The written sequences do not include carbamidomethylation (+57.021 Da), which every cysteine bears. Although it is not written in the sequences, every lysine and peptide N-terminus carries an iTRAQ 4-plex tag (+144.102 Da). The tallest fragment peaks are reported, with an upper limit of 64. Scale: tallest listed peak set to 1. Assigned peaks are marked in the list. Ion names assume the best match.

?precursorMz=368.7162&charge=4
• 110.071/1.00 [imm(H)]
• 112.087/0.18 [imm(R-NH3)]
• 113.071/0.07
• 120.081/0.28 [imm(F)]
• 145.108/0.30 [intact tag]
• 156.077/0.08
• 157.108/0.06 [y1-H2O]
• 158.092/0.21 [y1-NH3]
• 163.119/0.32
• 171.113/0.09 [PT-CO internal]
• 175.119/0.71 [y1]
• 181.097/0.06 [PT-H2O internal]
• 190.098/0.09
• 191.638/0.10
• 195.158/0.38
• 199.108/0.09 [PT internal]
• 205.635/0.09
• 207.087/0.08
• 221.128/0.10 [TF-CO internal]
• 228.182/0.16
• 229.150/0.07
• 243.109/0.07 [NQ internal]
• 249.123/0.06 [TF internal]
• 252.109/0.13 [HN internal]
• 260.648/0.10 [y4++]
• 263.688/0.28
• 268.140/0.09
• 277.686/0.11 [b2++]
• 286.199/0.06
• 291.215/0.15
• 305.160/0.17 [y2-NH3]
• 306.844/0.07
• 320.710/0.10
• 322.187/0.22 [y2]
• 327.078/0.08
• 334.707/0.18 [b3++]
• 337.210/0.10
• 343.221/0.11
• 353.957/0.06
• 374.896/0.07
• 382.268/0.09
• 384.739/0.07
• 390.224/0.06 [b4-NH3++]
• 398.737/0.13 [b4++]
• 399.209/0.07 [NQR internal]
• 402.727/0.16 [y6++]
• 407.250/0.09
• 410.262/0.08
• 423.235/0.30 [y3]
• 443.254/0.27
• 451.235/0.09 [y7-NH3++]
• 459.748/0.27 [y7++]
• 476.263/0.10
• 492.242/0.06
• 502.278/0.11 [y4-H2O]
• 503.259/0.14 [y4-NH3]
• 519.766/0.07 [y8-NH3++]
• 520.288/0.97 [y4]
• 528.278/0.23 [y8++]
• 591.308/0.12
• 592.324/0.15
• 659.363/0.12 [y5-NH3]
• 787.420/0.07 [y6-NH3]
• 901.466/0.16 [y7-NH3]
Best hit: KHNQRPTFR
ID confidence: 0.99
Modifications: only the fixed ones | Calculated monoisotopic mass: 1470.8411 Da | Explained intensity: 66% | From protein: Filamin-A (Flna, Q8BTM8) | Species: Mus musculus

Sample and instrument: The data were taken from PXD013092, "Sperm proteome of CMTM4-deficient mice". Organism(s): Mus musculus. The proteins had been digested by trypsin. Measured on Q Exactive.